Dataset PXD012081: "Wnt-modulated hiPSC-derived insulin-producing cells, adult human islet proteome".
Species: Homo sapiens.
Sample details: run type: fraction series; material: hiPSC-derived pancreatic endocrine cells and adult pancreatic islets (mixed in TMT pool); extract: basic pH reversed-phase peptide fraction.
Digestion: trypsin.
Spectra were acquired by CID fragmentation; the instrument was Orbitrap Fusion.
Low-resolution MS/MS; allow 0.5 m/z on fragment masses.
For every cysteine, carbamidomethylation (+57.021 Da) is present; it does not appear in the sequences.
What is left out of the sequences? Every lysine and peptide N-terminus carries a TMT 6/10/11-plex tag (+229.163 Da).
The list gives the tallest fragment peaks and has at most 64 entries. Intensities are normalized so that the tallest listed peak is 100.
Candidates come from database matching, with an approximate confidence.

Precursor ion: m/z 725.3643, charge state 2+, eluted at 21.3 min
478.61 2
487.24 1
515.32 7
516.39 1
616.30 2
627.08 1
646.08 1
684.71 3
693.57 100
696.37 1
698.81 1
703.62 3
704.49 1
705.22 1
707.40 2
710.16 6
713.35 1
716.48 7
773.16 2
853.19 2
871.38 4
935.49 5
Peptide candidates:
1. QEEGM[+15.9949]DLINR	90%
Calculated monoisotopic mass: 1448.7132 Da; Error: +0.6 ppm; Bond coverage: 1 of 9; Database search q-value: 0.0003; Source protein: PPP2R1A-PPP2R2A-interacting phosphatase regulator 1 (PABIR1, Q96E09); Position in protein: 90-99; Protein's organism: Homo sapiens; Measured neutral mass: 1448.714 Da; Order not fixed by the main ion series: Q1-D6, L7-R10
Fragment annotation: 515.32 (y4); 935.49 (b6); 716.48 (p-H2O^2); 516.39 (y4 M+1)